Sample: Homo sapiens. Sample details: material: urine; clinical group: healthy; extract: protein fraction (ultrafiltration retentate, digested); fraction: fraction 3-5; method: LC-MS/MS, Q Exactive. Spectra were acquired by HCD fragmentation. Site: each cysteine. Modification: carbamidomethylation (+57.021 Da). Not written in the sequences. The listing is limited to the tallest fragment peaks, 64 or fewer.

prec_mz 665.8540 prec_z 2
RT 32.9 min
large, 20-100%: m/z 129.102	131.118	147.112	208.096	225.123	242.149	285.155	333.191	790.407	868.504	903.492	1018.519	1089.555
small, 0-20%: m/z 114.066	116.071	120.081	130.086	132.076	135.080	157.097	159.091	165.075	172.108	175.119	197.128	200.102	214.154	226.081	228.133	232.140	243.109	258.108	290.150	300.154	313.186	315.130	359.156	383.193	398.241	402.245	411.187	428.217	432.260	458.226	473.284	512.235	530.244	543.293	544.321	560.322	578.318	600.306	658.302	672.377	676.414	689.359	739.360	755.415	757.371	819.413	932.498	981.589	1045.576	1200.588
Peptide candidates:
1. LQADLTEQVWK, 99%
Monoisotopic mass: 1329.6929 Da | Precursor mass error: +0.4 ppm | Intensity explained: 53% | Cleavages seen: 9 of 10 | From protein: Scavenger receptor class A member 5 (SCARA5, Q6ZMJ2) | Location: 117-127 | Protein's organism: Homo sapiens | Measured neutral mass: 1329.693 Da | Order not shown by the fragments: L1-Q2
Ion assignments: {"y1-H2O": 129.10, "y1-NH3": 130.09, "y1": 147.11, "immonium W": 159.09, "internal QA-CO": 172.11, "internal QA": 200.10, "a2": 214.15, "b2-NH3": 225.12, "internal QV": 228.13, "b2": 242.15, "internal EQ": 258.11, "internal ADL": 300.15, "b3": 313.19, "internal QAD": 315.13, "y2": 333.19, "internal TEQ": 359.16, "b4-NH3": 411.19, "b4": 428.22, "y3": 432.26, "internal TEQV": 458.23, "y4-NH3": 543.29, "y4": 560.32, "y10-H2O^2+": 600.31, "y5": 689.36, "y6": 790.41, "y7": 903.49, "y8": 1018.52, "y9": 1089.56, "y10-NH3": 1200.59}